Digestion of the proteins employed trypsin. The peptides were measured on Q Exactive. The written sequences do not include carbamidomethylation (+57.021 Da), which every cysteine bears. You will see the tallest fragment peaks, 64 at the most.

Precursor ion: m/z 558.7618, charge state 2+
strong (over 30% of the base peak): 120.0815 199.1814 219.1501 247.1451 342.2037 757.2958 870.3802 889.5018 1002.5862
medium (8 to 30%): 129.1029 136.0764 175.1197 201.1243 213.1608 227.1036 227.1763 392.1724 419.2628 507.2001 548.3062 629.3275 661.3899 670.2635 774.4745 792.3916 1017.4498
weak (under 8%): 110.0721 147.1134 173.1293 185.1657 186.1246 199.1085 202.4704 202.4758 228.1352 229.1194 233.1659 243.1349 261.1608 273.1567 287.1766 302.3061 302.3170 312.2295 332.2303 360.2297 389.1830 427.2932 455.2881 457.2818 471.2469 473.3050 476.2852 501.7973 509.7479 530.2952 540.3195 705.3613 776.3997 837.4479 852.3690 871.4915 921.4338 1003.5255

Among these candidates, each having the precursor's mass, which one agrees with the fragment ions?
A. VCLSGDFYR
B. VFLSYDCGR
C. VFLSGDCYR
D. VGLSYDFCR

B (VFLSYDCGR).

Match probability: 99%
Fragment annotation: {"y_7": 870.38, "a_2": 219.15, "y_6": 757.30, "immonium F": 120.08, "b_2": 247.15, "y_5": 670.26, "y_3": 392.17, "y_8": 1017.45, "y_4": 507.20, "int LS": 201.12, "y_1": 175.12, "immonium Y": 136.08, "int FL-CO": 233.17, "int LS-CO": 173.13, "int FL": 261.16, "b_3": 360.23, "y_7-H2O": 852.37}